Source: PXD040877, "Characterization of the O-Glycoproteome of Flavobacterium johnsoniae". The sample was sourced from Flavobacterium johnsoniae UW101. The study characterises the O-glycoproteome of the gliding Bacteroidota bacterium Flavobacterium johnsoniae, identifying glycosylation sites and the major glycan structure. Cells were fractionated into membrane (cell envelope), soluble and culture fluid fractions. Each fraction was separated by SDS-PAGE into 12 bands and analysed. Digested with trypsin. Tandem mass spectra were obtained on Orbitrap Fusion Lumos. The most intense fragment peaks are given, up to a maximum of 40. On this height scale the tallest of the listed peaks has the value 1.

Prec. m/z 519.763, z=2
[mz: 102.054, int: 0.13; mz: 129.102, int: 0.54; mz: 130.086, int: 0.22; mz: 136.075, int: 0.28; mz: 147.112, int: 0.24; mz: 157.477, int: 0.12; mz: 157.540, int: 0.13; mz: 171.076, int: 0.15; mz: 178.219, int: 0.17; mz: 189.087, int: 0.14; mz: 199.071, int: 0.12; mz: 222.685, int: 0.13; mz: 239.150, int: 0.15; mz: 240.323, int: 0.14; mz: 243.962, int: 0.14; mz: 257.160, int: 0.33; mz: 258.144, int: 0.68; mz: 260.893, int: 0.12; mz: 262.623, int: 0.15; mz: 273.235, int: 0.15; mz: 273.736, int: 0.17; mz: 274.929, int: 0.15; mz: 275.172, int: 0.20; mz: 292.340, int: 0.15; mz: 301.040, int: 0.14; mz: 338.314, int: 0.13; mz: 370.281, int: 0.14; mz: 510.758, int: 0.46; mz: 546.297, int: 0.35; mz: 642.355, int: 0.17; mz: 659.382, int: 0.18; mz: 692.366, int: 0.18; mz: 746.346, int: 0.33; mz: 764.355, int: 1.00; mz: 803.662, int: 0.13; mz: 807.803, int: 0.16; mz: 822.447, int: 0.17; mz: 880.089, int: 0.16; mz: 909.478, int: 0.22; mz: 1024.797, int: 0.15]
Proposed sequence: ESYIRDQK - confident, 99%
Modified residues: none
Molecular formula: C44H71N13O16
Calculated mass: 1037.5142 Da
Explained intensity: 64%
Backbone bonds with an ion: 6 of 7
Protein: Uncharacterized protein (Fjoh_0687, A5FM46)
Observed mass: 1037.511 Da
Order not fixed by the main ion series: R5-D6
Fragment matches:
102.05 → a1
129.10 → y1-H2O
130.09 → y1-NH3
136.08 → Imm-Y
147.11 → y1
189.09 → a2
199.07 → b2-H2O
257.16 → y2-H2O
258.14 → y2-NH3
275.17 → y2
510.76 → precursor-H2O^2+
546.30 → y4
642.36 → y5-NH3
659.38 → y5
746.35 → b6-H2O
764.36 → b6
822.45 → y6
909.48 → y7